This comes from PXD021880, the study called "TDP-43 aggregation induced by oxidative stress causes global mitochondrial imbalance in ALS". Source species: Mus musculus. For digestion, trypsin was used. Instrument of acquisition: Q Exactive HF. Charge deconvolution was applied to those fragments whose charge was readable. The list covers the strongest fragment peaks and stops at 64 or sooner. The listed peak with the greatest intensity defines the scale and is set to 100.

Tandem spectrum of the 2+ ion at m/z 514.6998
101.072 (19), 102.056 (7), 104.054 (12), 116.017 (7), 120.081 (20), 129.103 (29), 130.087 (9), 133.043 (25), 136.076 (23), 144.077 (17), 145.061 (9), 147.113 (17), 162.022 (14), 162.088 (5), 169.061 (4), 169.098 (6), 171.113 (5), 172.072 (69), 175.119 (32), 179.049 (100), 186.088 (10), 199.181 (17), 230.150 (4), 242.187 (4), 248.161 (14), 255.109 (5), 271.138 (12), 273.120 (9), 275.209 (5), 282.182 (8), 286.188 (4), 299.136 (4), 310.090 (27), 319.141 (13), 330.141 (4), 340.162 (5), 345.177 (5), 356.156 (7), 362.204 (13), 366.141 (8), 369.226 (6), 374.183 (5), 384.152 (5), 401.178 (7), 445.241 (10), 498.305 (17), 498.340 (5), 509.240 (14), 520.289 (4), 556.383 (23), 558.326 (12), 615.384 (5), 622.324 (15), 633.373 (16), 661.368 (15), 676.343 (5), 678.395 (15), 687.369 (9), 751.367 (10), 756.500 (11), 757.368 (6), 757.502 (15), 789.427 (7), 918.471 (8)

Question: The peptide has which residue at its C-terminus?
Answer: Cysteine, C.

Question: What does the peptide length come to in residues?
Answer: The peptide is 10 residues long.

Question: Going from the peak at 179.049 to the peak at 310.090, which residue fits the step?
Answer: The spacing of 131.041 matches methionine (M), whose residue mass is 131.040.

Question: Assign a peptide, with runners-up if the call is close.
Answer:
1. SGQGAFGNMC(cam) [0.99]

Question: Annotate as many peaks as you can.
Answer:
101.07	imm Q
104.05	imm M
120.08	imm F
133.04	imm C(cam)
145.06	b2
179.05	y1
255.11	b3-H2O
273.12	b3
310.09	y2
319.14	int(FGN)
330.14	b4
384.15	b5-NH3
401.18	b5

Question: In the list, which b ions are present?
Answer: b2, b3, b4 and b5.

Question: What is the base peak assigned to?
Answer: The m/z 179.049 peak is y1, meaning the last residue (C), charge 1+.

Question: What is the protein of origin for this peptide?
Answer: Large ribosomal subunit protein uL4 (Rpl4, Q9D8E6), residues 87 to 96.